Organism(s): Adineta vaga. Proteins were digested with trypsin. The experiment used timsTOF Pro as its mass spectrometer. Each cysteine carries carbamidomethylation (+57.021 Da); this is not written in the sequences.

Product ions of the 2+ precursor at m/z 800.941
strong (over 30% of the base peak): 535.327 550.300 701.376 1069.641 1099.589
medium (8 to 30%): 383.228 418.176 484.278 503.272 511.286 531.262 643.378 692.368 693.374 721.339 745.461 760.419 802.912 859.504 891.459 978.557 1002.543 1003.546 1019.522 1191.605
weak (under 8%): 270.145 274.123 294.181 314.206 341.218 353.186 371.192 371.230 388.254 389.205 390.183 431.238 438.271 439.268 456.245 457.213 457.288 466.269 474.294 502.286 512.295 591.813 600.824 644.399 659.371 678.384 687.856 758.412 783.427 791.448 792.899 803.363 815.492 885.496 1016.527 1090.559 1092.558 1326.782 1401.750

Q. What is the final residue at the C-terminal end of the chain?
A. Arginine (R).

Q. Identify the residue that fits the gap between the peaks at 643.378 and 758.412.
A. Difference 115.034, in line with aspartate (D) (residue mass 115.027).

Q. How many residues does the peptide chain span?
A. Length: 14 residues.

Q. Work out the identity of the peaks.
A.
431.238: y3
643.378: y5
758.412: y6
1002.543: y8
1099.589: y9
550.300: y9++
600.824: y10++
687.856: y12++
314.206: b3
502.286: b5
512.295: y4-H2O
591.813: y10-H2O++
383.228: b4-H2O
484.278: b5-H2O
678.384: b7-H2O
474.294: a5
341.218: internal-IVQ
389.205: internal-ISST
456.245: internal-DIVQ
1003.546: y8 13C

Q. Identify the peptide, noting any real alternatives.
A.
#1 IISSTPPFDIVQQR (very strong)

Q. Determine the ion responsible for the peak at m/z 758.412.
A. m/z 758.412 is due to y6, that is, the last 6 residues (DIVQQR), charge 1+.

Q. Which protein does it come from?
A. Nephrocystin-4 (IZO911_LOCUS28684, A0A814WHF6, Adineta steineri), residues 899 to 912; it is shared, with other genes numbering 5.

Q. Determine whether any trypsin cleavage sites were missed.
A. No missed sites.